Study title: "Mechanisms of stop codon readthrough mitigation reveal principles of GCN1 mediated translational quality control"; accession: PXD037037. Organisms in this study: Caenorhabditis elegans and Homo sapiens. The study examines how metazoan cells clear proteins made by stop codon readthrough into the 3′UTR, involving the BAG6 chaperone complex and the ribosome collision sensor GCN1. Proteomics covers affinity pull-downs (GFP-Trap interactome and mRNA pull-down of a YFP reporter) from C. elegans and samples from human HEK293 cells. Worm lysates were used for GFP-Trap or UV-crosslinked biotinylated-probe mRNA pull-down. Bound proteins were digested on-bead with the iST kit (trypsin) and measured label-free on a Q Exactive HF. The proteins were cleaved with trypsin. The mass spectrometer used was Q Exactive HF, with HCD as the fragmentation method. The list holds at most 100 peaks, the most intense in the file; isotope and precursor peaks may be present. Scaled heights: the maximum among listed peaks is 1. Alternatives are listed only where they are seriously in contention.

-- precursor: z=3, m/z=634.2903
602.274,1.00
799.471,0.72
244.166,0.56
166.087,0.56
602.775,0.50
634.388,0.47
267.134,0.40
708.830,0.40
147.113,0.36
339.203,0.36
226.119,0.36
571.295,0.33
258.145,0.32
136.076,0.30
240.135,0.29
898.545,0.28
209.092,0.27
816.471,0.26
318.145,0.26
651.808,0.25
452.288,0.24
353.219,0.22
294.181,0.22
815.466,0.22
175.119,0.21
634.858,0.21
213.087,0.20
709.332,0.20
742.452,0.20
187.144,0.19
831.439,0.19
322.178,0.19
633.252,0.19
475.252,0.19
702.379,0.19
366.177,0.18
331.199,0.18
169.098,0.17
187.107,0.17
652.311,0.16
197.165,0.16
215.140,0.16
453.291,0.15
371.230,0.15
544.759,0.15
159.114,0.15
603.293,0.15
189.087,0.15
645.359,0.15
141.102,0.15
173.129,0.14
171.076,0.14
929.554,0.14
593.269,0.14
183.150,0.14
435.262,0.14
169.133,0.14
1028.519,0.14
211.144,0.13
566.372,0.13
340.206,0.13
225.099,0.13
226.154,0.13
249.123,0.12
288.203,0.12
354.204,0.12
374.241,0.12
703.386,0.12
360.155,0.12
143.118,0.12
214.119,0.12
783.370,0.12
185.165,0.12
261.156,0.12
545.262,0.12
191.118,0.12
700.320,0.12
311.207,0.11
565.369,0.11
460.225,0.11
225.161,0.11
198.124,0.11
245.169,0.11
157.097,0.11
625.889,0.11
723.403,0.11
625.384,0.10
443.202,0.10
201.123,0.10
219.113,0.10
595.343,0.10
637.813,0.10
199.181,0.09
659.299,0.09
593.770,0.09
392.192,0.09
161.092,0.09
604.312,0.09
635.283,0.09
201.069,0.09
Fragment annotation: 166.087 [y1 +F], 267.134 [y2 +T], 443.202 [b4], 571.295 [b5 +K], 783.370 [b7 +PD], 392.192 [b7 2+], 544.759 [b10 2+ +FSA], 602.274 [b11 2+ +D], 651.808 [b12 2+ +V], 708.830 [b13 2+ +N], 249.123 [y2-H2O], 593.269 [b11-H2O 2+], 700.320 [b13-NH3 2+], 360.155 [int PDF], 633.252 [int PDFSAD], 545.262 [b10 2+ iso1], 593.770 [b11-H2O 2+ iso1], 602.775 [b11 2+ iso1], 652.311 [b12 2+ iso1], 709.332 [b13 2+ iso1]
Candidate sequences: {"RDNGKPDFSADVNMSTF": 0.99}
Modifications: none
Elemental formula: C80H121N23O29S
Calculated monoisotopic mass: 1899.8421 Da
Error: +3.6 ppm
Matched intensity: 27%
Cleavages seen: 9 of 16
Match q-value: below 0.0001
Protein's organism: Caenorhabditis elegans
Neutral mass: 1899.849 Da
Residues the ladder does not order: R1-G4, P6-D7, F8-A10, M14-S15